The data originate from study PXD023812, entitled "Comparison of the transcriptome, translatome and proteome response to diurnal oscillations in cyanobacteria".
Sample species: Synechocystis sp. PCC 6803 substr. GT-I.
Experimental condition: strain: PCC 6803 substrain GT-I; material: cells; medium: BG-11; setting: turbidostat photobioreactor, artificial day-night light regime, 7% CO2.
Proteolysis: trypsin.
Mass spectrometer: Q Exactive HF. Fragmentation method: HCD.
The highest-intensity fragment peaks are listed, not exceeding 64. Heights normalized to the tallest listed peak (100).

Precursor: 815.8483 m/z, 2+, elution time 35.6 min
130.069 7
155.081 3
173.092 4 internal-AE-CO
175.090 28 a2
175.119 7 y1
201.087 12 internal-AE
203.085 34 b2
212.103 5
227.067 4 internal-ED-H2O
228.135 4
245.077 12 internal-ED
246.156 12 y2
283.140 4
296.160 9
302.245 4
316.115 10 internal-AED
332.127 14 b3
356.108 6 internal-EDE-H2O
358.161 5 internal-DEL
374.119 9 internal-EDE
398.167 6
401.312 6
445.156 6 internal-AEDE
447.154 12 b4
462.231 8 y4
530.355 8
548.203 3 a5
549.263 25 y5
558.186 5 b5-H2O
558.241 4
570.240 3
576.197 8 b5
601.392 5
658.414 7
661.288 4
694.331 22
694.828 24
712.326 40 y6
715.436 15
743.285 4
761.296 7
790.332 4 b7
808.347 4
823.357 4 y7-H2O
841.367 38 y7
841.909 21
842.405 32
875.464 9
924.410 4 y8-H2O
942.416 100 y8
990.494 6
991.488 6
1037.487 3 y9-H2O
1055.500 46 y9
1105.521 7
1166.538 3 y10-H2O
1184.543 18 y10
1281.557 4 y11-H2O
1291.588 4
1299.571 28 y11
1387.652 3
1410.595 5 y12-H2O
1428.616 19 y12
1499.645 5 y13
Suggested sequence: MAEDELTEYSSEAR
Estimated probability: 0.99
PTMs: none
Precursor error: -0.5 ppm
Intensity explained: 69%
Species: Synechocystis sp.
Observed mass: 1629.682 Da
Residues whose order the peaks leave open: S11-E12